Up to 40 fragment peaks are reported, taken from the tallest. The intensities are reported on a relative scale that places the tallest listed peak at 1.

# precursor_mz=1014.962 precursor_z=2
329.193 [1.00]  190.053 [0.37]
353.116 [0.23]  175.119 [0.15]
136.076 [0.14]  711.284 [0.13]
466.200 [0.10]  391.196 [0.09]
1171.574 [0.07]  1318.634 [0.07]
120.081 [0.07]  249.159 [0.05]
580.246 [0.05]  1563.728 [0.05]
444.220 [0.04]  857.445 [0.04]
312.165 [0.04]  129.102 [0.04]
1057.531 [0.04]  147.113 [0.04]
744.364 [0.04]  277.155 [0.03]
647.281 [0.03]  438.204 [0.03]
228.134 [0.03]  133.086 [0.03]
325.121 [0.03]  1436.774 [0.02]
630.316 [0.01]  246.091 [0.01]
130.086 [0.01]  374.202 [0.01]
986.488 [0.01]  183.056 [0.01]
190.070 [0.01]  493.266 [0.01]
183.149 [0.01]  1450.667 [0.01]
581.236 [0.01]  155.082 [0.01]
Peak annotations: y1 +R 175.119, y3 +PG 329.193, y4 +D 444.220, y6 +SV 630.316, y7 +N 744.364, y8 +L 857.445, y9 +E 986.488, y10 +A 1057.531, y11 +N 1171.574, y12 +F 1318.634, y14 +NM 1563.728, b1 +[Acetyl]-M[Oxidation] 190.053, b2 +Y 353.116, b3 +L 466.200, b4 +N 580.246, b5 +M 711.284, y3-NH3 312.165, b5-CH4SO 647.281, a2 325.121, a3 438.204, PG internal 155.082, LN internal 228.134, NM internal 246.091, YL-CO internal 249.159, YL internal 277.155, YLN internal 391.196, immonium F 120.081, immonium Y 136.076
Leading candidate: [Acetyl]-M[Oxidation]YLNMFNAELNSVDPGR
Chance of being right: 0.99
PTMs: acetylation on the N-terminus and oxidation on M1; Theoretical neutral mass: 2027.9081 Da; Intensity explained: 93%; Residues the ladder does not order: S12-V13, P15-G16

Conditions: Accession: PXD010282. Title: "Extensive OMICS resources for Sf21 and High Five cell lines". Organisms in this study: Spodoptera frugiperda and Trichoplusia ni. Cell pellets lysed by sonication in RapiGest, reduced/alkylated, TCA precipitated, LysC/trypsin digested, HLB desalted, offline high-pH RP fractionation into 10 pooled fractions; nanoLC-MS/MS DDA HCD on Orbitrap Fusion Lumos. Recorded for this sample: strain: Sf21; material: cells; extract: tryptic peptides, high pH reversed-phase prefractionated; method: MaxQuant Andromeda peak list, HCD FTMS. The sample was digested using trypsin. Note that fragments of known charge are reported as if singly charged.